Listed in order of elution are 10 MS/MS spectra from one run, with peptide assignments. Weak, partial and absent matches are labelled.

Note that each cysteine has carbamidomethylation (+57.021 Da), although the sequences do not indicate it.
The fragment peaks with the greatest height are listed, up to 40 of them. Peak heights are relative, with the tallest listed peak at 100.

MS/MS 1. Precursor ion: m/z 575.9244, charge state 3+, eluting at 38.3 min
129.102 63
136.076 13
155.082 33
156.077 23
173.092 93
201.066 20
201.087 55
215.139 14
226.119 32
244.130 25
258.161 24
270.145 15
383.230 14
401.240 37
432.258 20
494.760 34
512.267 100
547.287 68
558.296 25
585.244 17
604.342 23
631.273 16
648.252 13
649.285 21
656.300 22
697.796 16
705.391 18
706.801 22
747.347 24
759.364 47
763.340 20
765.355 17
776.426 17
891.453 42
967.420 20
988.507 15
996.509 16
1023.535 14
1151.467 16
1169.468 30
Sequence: AEIDKSDSDW(diox)DREK (fairly confident)
Calculated mass: 1724.7489 Da
Identified fragments:
mz,ion
129.102,y1-H2O
173.092,a2
201.087,b2
244.130,int(DK)
270.145,b5-H2O^2
432.258,y3
547.287,y4
585.244,y9^2
649.285,y10^2
697.796,y11-H2O^2
706.801,y11^2
747.347,y5-H2O
759.364,b7
763.340,y12^2
765.355,y5
967.420,y7
1151.467,y9-H2O
1169.468,y9

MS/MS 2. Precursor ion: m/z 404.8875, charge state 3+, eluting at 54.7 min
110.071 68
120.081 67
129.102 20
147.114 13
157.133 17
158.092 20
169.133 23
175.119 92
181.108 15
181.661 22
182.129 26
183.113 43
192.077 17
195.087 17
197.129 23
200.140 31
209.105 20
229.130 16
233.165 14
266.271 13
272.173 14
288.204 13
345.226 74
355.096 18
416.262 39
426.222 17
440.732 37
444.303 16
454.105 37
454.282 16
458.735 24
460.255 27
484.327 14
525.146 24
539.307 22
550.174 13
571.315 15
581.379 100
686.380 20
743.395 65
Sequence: IFAHGFLHNR picked at isotope +1 (confident)
Calculated mass: 1210.6360 Da
Identified fragments:
mz,ion
110.071,H immonium
120.081,F immonium
158.092,y1-NH3
175.119,y1
233.165,a2
426.222,y3
440.732,y7^2
539.307,y4
686.380,y5
743.395,y6

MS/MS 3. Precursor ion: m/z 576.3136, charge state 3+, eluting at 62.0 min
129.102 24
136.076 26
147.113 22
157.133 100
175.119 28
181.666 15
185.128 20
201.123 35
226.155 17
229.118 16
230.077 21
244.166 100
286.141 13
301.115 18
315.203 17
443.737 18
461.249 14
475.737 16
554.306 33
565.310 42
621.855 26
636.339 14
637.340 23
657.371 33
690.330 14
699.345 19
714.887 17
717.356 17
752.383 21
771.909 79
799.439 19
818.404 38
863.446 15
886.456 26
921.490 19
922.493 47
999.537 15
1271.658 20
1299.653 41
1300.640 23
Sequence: AINN(deam)ALGGNRPAVYAPK (fairly confident); alternatively AIN(deam)NALGGNRPAVYAPK (doubtful)
The site of the modification is ambiguous.
Calculated mass: 1725.9162 Da
Identified fragments (first sequence):
mz,ion
129.102,y1-H2O
136.076,Y immonium
147.113,y1
157.133,a2
185.128,b2
226.155,y2-H2O
230.077,int(NN(deam))
244.166,y2
301.115,int(NN(deam)A)
315.203,y3
565.310,y11^2
621.855,y12^2
657.371,y13^2
714.887,y14^2
771.909,y15^2

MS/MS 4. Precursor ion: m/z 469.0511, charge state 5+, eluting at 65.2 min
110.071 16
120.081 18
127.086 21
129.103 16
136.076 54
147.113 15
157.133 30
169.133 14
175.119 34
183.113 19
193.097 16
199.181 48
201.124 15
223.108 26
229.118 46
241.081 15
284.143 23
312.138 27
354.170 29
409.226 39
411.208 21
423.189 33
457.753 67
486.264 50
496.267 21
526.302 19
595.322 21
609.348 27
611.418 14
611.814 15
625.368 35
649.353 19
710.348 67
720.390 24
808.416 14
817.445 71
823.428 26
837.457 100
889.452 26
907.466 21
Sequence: AILDHQAGTVISYGPPASHHLR picked at isotope +1 (fairly confident)
Calculated mass: 2339.2135 Da
Identified fragments:
mz,ion
110.071,H immonium
136.076,Y immonium
157.133,a2
175.119,y1
183.113,int(TV-H2O)
201.124,int(TV)
229.118,int(LD)
409.226,y7^2
457.753,y8^2
486.264,y9^2
595.322,b12-NH3^2
649.353,y5
720.390,y6
817.445,y7
823.428,y16-NH3^2
889.452,b9-H2O
907.466,b9

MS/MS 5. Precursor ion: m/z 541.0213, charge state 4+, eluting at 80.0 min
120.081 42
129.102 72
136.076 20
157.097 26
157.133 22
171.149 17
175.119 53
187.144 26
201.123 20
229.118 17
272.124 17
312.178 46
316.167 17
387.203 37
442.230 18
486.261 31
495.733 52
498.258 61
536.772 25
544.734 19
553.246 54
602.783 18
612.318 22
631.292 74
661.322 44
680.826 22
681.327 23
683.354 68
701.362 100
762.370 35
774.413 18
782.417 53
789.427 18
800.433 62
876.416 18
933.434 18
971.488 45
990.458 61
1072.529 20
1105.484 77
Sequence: EGKPAFAVVGVDGGNTYWHR picked at isotope +1 (confident)
Calculated mass: 2159.0548 Da
Identified fragments:
mz,ion
120.081,F immonium
129.102,int(VG-CO)
136.076,Y immonium
157.097,int(VG)
175.119,y1
272.124,int(GVD)
312.178,y2
316.167,int(PAF)
387.203,int(PAFA)
495.733,y8^2
498.258,y3
544.734,y9-NH3^2
553.246,y9^2
602.783,y10^2
612.318,b6-H2O
631.292,y11^2
661.322,y4
680.826,y12^2
681.327,y12^2 13C
683.354,b7-H2O
701.362,b7
762.370,y5
782.417,b8-H2O
800.433,b8
876.416,y6
933.434,y7
990.458,y8
1105.484,y9

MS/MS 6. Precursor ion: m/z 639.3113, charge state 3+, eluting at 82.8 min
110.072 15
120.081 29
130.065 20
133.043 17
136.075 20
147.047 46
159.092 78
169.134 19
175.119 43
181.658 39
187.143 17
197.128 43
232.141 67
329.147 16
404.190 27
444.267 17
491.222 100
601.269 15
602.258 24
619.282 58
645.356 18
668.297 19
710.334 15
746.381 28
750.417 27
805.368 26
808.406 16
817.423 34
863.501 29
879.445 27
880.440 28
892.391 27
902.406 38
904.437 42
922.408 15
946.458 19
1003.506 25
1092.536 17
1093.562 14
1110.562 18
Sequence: LTLVHADLCSWQSGDGR picked at isotope +1 (confident)
Calculated mass: 1913.9054 Da
Identified fragments:
mz,ion
110.072,H immonium
133.043,C(cam) immonium
159.092,W immonium
175.119,y1
187.143,a2
197.128,b2-H2O
232.141,y2
404.190,y4
491.222,y5
601.269,y6-H2O
602.258,y6-NH3
619.282,y6
750.417,b7
805.368,y7
863.501,b8
892.391,y8
1110.562,b10

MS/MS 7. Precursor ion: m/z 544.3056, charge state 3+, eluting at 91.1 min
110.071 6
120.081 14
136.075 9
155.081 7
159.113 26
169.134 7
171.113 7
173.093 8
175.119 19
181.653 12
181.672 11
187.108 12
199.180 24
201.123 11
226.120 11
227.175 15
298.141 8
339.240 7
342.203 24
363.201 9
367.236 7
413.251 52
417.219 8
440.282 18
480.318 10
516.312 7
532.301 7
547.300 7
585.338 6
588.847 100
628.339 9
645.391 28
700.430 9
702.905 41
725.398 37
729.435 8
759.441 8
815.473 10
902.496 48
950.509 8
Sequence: AEPLGVLPQPNELPR picked at isotope +1 (fairly confident)
Calculated mass: 1628.8886 Da
Identified fragments:
mz,ion
173.093,a2
175.119,y1
298.141,b3
363.201,y6^2
532.301,y9^2
628.339,y5
725.398,y6
759.441,b8-H2O
950.509,y8

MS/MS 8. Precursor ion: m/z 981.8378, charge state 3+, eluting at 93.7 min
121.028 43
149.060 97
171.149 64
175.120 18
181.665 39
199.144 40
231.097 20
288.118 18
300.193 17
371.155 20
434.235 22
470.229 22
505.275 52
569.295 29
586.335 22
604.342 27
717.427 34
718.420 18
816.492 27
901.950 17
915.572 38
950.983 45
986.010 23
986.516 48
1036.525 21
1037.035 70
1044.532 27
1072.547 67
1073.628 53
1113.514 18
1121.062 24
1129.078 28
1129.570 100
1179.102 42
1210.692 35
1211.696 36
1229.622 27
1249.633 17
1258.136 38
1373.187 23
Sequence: VVTEGTVN(deam)ATAVESMNEHSAVVLVAATSR (tentative); alternatively VVTEGTVNATAVESMN(deam)EHSAVVLVAATSR (doubtful); alternatively VVTEGTVNATAVESMNEHSAVVLVAATSR picked at isotope +1 (doubtful)
Either deamidation, or the instrument picked a heavier isotope.
Identified fragments (first sequence):
mz,ion
171.149,a2
175.120,y1
199.144,b2
231.097,int(TE)
288.118,int(TEG)
300.193,b3
434.235,y4
505.275,y5
569.295,b6-H2O
586.335,y6-H2O
604.342,y6
717.427,y7
816.492,y8
915.572,y9
986.010,y19^2
986.516,y19^2 13C
1036.525,y20^2
1044.532,b11
1073.628,y11
1121.062,y22-NH3^2
1129.570,y22^2
1179.102,y23^2
1210.692,y12
1211.696,y12 13C
1229.622,y24^2
1249.633,y25-NH3^2
1258.136,y25^2
1373.187,y27^2

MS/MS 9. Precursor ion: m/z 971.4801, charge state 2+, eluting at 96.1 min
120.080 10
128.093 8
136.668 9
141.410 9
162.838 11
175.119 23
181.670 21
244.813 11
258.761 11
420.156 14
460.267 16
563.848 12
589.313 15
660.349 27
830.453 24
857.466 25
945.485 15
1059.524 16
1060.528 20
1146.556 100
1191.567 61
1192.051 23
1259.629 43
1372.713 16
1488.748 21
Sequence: GPNGQDLISNDAVAEWVR picked at isotope +1 (confident)
Calculated mass: 1939.9388 Da
Identified fragments:
mz,ion
175.119,y1
460.267,y3
589.313,y4
660.349,y5
830.453,y7
945.485,y8
1059.524,y9
1060.528,y9 13C
1146.556,y10
1259.629,y11
1372.713,y12

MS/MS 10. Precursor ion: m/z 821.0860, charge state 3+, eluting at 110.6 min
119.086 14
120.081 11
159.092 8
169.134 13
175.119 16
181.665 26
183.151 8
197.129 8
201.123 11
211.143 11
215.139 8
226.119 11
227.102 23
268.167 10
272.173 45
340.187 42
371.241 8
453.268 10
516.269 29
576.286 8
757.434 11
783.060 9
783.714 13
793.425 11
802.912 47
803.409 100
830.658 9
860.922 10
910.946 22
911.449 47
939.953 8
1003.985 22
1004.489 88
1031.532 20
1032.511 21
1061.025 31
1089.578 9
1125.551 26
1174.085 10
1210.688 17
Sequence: LPEIWTDPLTFDPERFTEPR picked at isotope +2 (fairly confident)
Calculated mass: 2458.2169 Da
Identified fragments:
mz,ion
120.081,F immonium
159.092,W immonium
175.119,y1
183.151,a2
211.143,b2
272.173,y2
340.187,b3
453.268,b4
516.269,y8^2
802.912,y13^2
803.409,y13^2 13C
910.946,y15^2
911.449,y15^2 13C
1003.985,y16^2
1004.489,y16^2 13C
1031.532,y8

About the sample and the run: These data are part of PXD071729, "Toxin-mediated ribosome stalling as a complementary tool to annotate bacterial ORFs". Taxonomy: Mycobacterium tuberculosis H37Rv. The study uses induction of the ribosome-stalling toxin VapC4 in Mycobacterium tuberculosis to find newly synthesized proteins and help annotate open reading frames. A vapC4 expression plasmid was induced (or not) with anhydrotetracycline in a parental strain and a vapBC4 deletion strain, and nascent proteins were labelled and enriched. Cleavage enzyme: trypsin. Spectrometer: Orbitrap Eclipse.